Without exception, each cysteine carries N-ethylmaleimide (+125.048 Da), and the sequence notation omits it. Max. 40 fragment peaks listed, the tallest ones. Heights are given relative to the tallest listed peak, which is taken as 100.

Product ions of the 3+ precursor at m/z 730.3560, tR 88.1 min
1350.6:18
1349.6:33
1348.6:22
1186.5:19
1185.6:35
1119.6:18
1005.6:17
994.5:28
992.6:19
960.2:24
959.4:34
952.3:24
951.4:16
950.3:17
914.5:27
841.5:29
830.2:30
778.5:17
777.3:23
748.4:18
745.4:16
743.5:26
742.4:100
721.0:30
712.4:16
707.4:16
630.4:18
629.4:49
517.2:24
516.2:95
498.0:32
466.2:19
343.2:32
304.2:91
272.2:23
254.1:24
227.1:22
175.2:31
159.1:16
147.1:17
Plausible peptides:
1. [Acetyl]-TQAVFNHTEDYVLLPDER (85%)
2. anything else (15%)
Formula: C97H145N25O33
Monoisotopic mass: 2188.0437 Da
Precursor error: +1.1 ppm
Share of listed intensity explained: 62%
Cleavages seen: 11 of 17
Protein: Cleavage stimulation factor subunit 1 (CSTF1, Q05048)
Protein positions: 357-374
Taxon: Homo sapiens
Observed mass: 2188.046 Da
Assigned peaks:
y1 175.2
b2-H2O 254.1
b2 272.2
y2 304.2
b3 343.2
y4 516.2
y4 M+1 517.2
y5 629.4
y5 M+1 630.4
y6 742.4
y6 M+1 743.5
y7 841.5
y16++ 959.4
y9 1119.6
b10 1185.6
b10 M+1 1186.5
b11 1348.6
y11 1349.6
y11 M+1 1350.6

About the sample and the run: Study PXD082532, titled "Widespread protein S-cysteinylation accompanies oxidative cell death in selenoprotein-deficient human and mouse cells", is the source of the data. The study covers Homo sapiens and Mus musculus. Recorded for this sample: extract: in-gel tryptic digest. Enzymatic digestion was performed using trypsin. These are HCD spectra acquired on Orbitrap Fusion Lumos. Fragment masses are of low resolution, good to about 0.5 m/z.